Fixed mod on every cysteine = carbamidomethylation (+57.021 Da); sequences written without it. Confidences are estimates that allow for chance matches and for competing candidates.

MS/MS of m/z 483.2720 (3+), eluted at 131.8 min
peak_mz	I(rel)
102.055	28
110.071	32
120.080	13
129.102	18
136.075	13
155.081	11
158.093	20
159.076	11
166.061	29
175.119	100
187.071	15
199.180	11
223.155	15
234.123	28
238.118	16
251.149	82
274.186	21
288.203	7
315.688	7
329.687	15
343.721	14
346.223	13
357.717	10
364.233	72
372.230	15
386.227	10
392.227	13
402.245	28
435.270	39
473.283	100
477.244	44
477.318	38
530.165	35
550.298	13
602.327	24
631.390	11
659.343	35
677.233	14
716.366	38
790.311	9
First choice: IHILPGTGGEAQVR
Probability: 99%
Formula: C63H106N20O19
Cleavages seen: 11 of 13
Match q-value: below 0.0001
Protein: Metallo-beta-lactamase domain-containing protein (TRIADDRAFT_37642, B3RTI2)
Residues: 663-676
Measured neutral mass: 1446.794 Da
Order taken from the database: I1-H2, P5-G6
Peak identities:
175.12: y1+
274.19: y2+
402.25: y3+
473.28: y4+
602.33: y5+
659.34: y6+
716.37: y7+
251.15: b2+
364.23: b3+
477.32: b4+
631.39: b6+
158.09: y1-NH3+
477.24: y10-H2O++
346.22: b3-H2O+
357.72: b7-H2O++
386.23: b8-H2O++
223.16: a2+
155.08: internal-PG
159.08: internal-GT
187.07: internal-GE
102.06: imm. E
110.07: imm. H

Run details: The sample originates from Trichoplax sp. H2. Sample conditions: material: whole animals. Protease used: trypsin. Acquisition details: instrument Q Exactive, fragmentation HCD.